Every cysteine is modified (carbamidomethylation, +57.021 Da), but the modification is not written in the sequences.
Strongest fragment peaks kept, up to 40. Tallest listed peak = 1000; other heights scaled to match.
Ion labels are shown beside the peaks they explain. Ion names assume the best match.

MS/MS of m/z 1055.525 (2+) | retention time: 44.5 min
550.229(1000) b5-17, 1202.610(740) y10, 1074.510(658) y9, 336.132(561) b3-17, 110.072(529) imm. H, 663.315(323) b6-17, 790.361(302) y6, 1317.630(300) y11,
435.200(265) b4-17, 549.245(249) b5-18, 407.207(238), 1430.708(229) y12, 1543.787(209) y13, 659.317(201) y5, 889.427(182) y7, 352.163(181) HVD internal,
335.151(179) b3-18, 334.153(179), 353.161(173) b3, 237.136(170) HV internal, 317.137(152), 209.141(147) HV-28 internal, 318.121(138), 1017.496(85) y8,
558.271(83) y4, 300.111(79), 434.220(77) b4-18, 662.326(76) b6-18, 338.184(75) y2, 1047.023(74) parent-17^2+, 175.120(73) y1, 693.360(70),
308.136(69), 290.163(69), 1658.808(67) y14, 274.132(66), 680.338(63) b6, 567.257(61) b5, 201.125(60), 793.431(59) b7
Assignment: QSHVDLLDKGQVMTGYYR
Est. probability: 99%
Mods: none | Protein match: Neuronal PAS domain-containing protein 1 (NPAS1, Q99742) | Neutral mass: 2109.035 Da

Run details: The sample was taken from Homo sapiens. enzyme=trypsin. How were the ions fragmented? By HCD.